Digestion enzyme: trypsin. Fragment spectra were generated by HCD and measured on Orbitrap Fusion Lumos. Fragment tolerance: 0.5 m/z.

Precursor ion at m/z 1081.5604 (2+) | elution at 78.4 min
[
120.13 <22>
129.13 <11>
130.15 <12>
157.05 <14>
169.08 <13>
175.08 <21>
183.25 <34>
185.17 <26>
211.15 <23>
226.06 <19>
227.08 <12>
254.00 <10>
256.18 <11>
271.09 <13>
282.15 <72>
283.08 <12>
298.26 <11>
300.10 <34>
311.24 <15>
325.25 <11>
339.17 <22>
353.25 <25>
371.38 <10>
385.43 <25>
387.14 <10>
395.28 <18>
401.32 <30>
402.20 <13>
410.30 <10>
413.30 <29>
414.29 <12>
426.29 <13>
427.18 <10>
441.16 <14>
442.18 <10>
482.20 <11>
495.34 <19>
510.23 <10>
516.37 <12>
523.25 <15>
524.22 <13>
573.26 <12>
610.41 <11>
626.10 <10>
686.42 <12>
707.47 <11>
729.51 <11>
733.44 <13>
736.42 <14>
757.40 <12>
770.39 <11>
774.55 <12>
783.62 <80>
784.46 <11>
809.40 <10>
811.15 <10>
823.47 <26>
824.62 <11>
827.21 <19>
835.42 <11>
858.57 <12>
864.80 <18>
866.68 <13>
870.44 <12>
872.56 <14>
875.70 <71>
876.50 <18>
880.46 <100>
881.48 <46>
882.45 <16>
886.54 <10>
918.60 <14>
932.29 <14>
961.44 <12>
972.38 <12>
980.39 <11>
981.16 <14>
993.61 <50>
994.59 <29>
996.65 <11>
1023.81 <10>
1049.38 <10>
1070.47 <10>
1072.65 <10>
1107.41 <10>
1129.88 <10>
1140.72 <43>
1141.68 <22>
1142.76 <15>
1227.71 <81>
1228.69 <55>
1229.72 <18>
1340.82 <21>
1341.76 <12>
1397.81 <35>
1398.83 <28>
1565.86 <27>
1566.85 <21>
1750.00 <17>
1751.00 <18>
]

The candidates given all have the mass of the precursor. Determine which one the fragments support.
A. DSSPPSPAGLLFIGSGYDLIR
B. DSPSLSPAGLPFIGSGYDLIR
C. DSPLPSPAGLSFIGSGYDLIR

Result: C, DSPLPSPAGLSFIGSGYDLIR. How many b and y ions does each candidate match? 11 for A, 13 for B and 22 for C.

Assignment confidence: very strong
Annotated peaks: 401.32 -> y3, 516.37 -> y4, 736.42 -> y6, 823.47 -> y7, 880.46 -> y8, 993.61 -> y9, 1140.72 -> y10, 1227.71 -> y11, 1340.82 -> y12, 1397.81 -> y13, 1565.86 -> y15, 783.62 -> y15^2, 827.21 -> y16^2, 1750.00 -> y17, 875.70 -> y17^2, 932.29 -> y18^2, 300.10 -> b3, 413.30 -> b4, 510.23 -> b5, 185.17 -> b2-18, 282.15 -> b3-18, 395.28 -> b4-18, 175.08 -> a2 or y1, 1072.65 -> prec-18^2, 120.13 -> imm. F, 824.62 -> y7 M+1, 881.48 -> y8 M+1, 994.59 -> y9 M+1, 1141.68 -> y10 M+1, 1228.69 -> y11 M+1, 1341.76 -> y12 M+1, 1398.83 -> y13 M+1, 1566.85 -> y15 M+1, 1751.00 -> y17 M+1